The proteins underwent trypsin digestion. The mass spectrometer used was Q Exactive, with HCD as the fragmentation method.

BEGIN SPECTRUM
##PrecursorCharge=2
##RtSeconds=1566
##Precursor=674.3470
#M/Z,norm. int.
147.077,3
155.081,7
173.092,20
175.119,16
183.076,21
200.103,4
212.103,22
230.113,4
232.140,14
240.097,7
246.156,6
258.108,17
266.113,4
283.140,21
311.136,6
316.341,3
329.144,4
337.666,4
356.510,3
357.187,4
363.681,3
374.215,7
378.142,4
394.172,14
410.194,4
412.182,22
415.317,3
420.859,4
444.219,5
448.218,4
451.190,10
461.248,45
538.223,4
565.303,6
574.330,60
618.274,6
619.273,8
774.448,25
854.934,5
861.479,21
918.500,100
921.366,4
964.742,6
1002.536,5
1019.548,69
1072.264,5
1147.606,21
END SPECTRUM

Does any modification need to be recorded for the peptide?
The answer is no.

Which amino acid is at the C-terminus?
Arginine (R).

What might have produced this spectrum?
EAGATGSTVISQAR - 0.99

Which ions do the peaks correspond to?
173.092 is a2 | 175.119 is y1 | 183.076 is b2-H2O | 200.103 is int(QA) | 230.113 is a3 | 240.097 is b3-H2O | 246.156 is y2 | 258.108 is b3 | 311.136 is b4-H2O | 329.144 is b4 | 357.187 is y3-NH3 | 374.215 is y3 | 412.182 is b5-H2O | 444.219 is y4-NH3 | 461.248 is y4 | 565.303 is y12-H2O++ | 574.330 is y5 | 774.448 is y7 | 861.479 is y8 | 918.500 is y9 | 1019.548 is y10 | 1147.606 is y12